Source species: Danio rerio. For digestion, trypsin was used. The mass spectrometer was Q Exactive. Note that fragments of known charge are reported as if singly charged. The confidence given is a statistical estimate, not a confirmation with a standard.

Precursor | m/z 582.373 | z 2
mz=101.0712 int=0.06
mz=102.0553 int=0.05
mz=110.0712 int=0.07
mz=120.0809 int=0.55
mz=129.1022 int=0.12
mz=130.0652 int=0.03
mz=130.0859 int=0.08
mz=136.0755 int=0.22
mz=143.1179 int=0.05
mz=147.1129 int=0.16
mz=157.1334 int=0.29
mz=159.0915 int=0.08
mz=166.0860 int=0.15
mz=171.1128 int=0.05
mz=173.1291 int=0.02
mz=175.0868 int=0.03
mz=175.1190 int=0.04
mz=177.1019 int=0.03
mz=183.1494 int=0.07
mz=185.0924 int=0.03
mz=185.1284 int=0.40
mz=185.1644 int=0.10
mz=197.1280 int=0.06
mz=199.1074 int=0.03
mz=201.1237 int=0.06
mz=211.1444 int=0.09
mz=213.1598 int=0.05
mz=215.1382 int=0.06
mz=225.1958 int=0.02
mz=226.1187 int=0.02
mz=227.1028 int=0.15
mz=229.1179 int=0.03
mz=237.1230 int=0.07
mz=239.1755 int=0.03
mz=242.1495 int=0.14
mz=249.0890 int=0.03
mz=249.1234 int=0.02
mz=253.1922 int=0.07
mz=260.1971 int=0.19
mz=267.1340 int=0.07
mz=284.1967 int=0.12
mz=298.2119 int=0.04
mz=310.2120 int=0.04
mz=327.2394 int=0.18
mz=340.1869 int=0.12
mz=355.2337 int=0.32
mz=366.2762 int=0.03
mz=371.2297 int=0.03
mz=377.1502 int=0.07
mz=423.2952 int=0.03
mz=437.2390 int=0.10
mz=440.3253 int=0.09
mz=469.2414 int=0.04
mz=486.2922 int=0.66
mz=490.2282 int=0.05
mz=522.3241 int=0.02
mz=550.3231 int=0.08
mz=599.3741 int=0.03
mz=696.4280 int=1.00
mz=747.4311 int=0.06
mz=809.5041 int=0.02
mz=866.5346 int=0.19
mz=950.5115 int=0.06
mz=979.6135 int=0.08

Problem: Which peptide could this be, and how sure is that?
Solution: LALGIPLPEIK
Confidence in the match: high, 99%

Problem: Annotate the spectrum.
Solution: y6 696.4280; y4 486.2922; b2 185.1284; b4 355.2337; a2 157.1334; y8 866.5346; y2 260.1971; a4 327.2394; y1 147.1129; internal PE 227.1028; internal ALG 242.1495; internal LPE 340.1869; internal LGI 284.1967; y1-H2O 129.1022; internal PLPE 437.2390; internal IP 211.1444; y1-NH3 130.0859; y9 979.6135; internal PLPEI 550.3231; internal IP-CO 183.1494; imm E 102.0553; internal LG 171.1128; internal LG-CO 143.1179; b3 298.2119; y5 599.3741; internal PE-CO 199.1074; y3-H2O 371.2297

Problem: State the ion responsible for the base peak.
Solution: m/z 696.4280 = y6; the last 6 residues (PLPEIK), charge 1+.